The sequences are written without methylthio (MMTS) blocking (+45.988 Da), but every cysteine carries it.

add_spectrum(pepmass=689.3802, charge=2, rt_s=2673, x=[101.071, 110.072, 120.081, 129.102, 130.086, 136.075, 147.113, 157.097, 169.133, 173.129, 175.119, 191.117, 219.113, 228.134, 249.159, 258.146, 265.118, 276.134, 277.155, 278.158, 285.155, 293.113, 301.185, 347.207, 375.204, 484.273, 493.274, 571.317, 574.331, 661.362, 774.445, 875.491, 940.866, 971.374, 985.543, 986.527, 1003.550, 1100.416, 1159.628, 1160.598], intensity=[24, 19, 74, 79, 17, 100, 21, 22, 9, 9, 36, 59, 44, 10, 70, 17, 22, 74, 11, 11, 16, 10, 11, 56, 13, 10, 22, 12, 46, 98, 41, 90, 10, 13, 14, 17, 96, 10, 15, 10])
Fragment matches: y(1)+ 175.119 | y(6)+ 574.331 | y(7)+ 661.362 | y(8)+ 774.445 | y(9)+ 875.491 | y(10)+ 1003.550 | b(2)+ 219.113 | b(3)+ 276.134 | b(4)+ 375.204 | y(10)-H2O+ 985.543 | y(10)-NH3+ 986.527 | y(10)-H2O++ 493.274 | y(12)-H2O++ 571.317 | a(2)+ 191.117 | a(4)+ 347.207 | internal GV-CO 129.102 | internal GV 157.097 | internal VQ 228.134 | internal LSG 258.146 | internal GVQ 285.155 | Imm-Q 101.071 | Imm-F 120.081
Peptide call: AFGVQTLSGTGALR (high)
Mods: none | Monoisotopic mass: 1376.7412 Da | Mass error: +3.4 ppm | Bonds covered: 8 of 13 | Protein: aspartate transaminase (LOC103512360, A0A3Q0IZJ4) | Location: 137-150 | Species: Diaphorina citri | Residues whose order the peaks leave open: A1-F2, G9-L13

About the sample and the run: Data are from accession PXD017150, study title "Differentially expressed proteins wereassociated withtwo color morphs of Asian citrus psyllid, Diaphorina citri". The biological material was derived from Diaphorina citri. Protein cleavage by trypsin. Instrument = Q Exactive.